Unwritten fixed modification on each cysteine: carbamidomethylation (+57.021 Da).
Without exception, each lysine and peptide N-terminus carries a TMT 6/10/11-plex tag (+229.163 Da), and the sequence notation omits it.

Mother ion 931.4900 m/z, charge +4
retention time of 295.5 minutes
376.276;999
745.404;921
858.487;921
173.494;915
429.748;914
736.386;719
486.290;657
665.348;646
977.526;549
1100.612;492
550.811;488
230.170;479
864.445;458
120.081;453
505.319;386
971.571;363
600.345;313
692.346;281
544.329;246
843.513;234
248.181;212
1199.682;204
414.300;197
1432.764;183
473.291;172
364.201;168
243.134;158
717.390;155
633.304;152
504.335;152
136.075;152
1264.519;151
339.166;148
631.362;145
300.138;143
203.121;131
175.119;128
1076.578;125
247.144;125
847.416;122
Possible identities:
  ATAASNLIEVFVDGQSVMVEPGTTVLQACEK 0.99
Elemental formula: C156[13C]8H270N38[15N]2O53S2
Precursor mass error: -0.1 ppm
Explained intensity: 60%
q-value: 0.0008
Specificity: one end was not made by the enzyme
Residues the ladder does not order: A1-A3, F11-E20, P21-V25
Fragment annotation: 376.276 is y1 | 745.404 is b6 | 858.487 is b7 | 736.386 is y4 | 665.348 is y3 | 977.526 is y6 | 1100.612 is b9 | 230.170 is cleaved tag | 864.445 is y5 | 120.081 is imm. F | 505.319 is y2 | 971.571 is b8 | 544.329 is b4 | 1199.682 is b10 | 1432.764 is y11 | 473.291 is b3 | 243.134 is int IE | 631.362 is b5 | 247.144 is int VF | 847.416 is y5-NH3

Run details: Taxonomy: Sus scrofa domesticus. Myocardial proteins were digested with trypsin on 30K filters and labelled with TMT10plex. Peptides were separated on a 50 cm C18 nano-column with a 300 min gradient and analysed on an Orbitrap Fusion by DDA with HCD fragmentation. Sample details: strain: Large White; material: myocardial tissue. The enzyme used for digestion was trypsin. Tandem mass spectra were obtained on Orbitrap Fusion by means of HCD fragmentation.